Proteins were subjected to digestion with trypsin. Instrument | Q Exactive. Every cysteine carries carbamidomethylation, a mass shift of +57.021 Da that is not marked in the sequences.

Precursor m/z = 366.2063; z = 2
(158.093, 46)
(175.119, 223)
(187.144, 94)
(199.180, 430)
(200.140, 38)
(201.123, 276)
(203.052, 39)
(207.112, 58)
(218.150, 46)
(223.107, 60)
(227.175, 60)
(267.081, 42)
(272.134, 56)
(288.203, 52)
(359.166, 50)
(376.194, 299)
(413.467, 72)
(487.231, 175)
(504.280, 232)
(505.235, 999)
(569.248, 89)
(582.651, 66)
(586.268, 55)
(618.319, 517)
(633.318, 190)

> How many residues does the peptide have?
A total of 7 residues.

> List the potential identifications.
1) ILEGGSR (95%)

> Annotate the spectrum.
y1-NH3 = 158.093, y1 = 175.119, a2 = 199.180, b2 = 227.175, y4-NH3 = 359.166, y4 = 376.194, y5-H2O = 487.231, y5 = 505.235, y6 = 618.319

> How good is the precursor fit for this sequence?
The calculated m/z comes out at 366.2060, for an error of +0.9 ppm.